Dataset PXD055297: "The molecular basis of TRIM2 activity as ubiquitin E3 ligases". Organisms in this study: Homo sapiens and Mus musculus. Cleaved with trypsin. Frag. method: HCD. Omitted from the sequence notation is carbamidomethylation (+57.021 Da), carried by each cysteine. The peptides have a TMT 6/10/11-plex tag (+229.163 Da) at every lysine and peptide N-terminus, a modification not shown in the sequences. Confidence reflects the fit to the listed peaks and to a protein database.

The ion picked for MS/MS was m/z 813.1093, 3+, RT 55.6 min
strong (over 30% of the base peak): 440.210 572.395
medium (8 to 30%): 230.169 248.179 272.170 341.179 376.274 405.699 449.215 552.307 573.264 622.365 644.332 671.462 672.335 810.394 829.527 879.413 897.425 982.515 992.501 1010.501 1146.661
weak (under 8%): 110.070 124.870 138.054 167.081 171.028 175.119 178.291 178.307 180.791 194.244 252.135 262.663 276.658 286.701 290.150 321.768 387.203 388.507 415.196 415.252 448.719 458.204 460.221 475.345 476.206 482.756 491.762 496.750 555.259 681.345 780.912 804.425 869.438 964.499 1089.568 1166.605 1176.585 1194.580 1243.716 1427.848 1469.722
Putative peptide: AGGHEESIPSPPGYSAVPVK, 99%
Modifications: only the fixed ones
Calculated mass: 2436.3055 Da
Error: +0.2 ppm
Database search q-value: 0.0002
Measured neutral mass: 2436.306 Da
Interpreted peaks: y1 376.274 | y2 475.345 | y3 572.395 | y3(2+) 286.701 | y4 671.462 | y6 829.527 | y9 1146.661 | y10 1243.716 | y10(2+) 622.365 | b3 415.252 | b4 552.307 | b4(2+) 276.658 | b5 681.345 | b5(2+) 341.179 | b6 810.394 | b6(2+) 405.699 | b7 897.425 | b7(2+) 449.215 | b8 1010.501 | b10 1194.580 | b7-H2O 879.413 | b7-H2O(2+) 440.210 | b8-H2O 992.501 | b8-H2O(2+) 496.750 | b10-H2O 1176.585 | a8 982.515 | internal PPG 252.135 | internal PPGY 415.196 | internal PPGYSA 573.264 | Imm-H 110.070 | tag ion 230.169